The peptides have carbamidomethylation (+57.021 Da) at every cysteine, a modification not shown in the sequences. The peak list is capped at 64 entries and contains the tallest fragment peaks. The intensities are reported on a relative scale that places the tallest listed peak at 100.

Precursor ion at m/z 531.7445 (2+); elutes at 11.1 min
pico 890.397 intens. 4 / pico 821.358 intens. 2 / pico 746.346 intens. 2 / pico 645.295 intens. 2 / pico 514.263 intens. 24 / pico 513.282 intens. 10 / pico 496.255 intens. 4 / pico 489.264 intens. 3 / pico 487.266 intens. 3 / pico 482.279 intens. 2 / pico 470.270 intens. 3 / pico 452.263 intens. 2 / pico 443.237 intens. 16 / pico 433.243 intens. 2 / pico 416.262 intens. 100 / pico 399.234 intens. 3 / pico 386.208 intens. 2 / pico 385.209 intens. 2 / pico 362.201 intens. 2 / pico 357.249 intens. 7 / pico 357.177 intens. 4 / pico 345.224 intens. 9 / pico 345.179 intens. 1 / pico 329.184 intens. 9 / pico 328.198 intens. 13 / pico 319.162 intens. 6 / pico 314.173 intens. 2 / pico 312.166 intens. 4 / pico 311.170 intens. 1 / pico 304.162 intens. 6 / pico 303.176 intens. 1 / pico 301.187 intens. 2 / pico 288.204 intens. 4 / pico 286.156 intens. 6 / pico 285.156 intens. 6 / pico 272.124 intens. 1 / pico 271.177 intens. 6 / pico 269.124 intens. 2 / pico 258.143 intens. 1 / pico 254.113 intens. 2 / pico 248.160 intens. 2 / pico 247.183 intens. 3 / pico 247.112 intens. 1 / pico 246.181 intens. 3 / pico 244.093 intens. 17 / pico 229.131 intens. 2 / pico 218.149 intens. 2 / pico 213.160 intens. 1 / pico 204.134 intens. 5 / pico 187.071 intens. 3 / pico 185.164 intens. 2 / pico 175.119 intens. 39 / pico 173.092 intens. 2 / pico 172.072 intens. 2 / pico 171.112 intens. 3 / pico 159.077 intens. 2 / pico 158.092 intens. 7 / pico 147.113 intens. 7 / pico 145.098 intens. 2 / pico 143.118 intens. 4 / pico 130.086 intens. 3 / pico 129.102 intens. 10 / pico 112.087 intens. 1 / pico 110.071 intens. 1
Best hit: ATGSTSDPGNR
Probability correct: 0.95
Molecular formula: C40H67N15O19
Precursor error: +0.6 ppm
Backbone bonds with an ion: 5 of 10
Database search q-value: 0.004
Protein match: Ubiquitin carboxyl-terminal hydrolase CYLD (CYLD, Q9NQC7)
Protein positions: 339-349
Species: Homo sapiens
Stretches of unproven order: A1-T2, G3-S4, S6-D7, P8-N10
Ions assigned:
pico 890.397 intens. 4 y9 / pico 821.358 intens. 2 none / pico 746.346 intens. 2 y7 / pico 645.295 intens. 2 y6 / pico 514.263 intens. 24 none / pico 513.282 intens. 10 none / pico 496.255 intens. 4 none / pico 489.264 intens. 3 none / pico 487.266 intens. 3 none / pico 482.279 intens. 2 none / pico 470.270 intens. 3 none / pico 452.263 intens. 2 none / pico 443.237 intens. 16 y4 / pico 433.243 intens. 2 none / pico 416.262 intens. 100 none / pico 399.234 intens. 3 none / pico 386.208 intens. 2 none / pico 385.209 intens. 2 none / pico 362.201 intens. 2 none / pico 357.249 intens. 7 none / pico 357.177 intens. 4 none / pico 345.224 intens. 9 none / pico 345.179 intens. 1 none / pico 329.184 intens. 9 none / pico 328.198 intens. 13 none / pico 319.162 intens. 6 none / pico 314.173 intens. 2 none / pico 312.166 intens. 4 none / pico 311.170 intens. 1 none / pico 304.162 intens. 6 none / pico 303.176 intens. 1 none / pico 301.187 intens. 2 none / pico 288.204 intens. 4 none / pico 286.156 intens. 6 none / pico 285.156 intens. 6 none / pico 272.124 intens. 1 none / pico 271.177 intens. 6 none / pico 269.124 intens. 2 none / pico 258.143 intens. 1 none / pico 254.113 intens. 2 none / pico 248.160 intens. 2 none / pico 247.183 intens. 3 none / pico 247.112 intens. 1 none / pico 246.181 intens. 3 none / pico 244.093 intens. 17 none / pico 229.131 intens. 2 none / pico 218.149 intens. 2 none / pico 213.160 intens. 1 none / pico 204.134 intens. 5 none / pico 187.071 intens. 3 none / pico 185.164 intens. 2 none / pico 175.119 intens. 39 y1 / pico 173.092 intens. 2 b2 / pico 172.072 intens. 2 none / pico 171.112 intens. 3 none / pico 159.077 intens. 2 none / pico 158.092 intens. 7 y1-17 / pico 147.113 intens. 7 none / pico 145.098 intens. 2 a2 / pico 143.118 intens. 4 none / pico 130.086 intens. 3 none / pico 129.102 intens. 10 none / pico 112.087 intens. 1 imm(R-17) / pico 110.071 intens. 1 none

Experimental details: Species: Homo sapiens. The sample: strain: HEK293T; material: cells; genotype: overexpression of Flag-tagged Amuc_2172; treatment: bait: Flag-Amuc_2172; extract: anti-Flag immunoprecipitation. Digestion protease: trypsin. The spectra come from Orbitrap Fusion Lumos, and fragmentation was by HCD.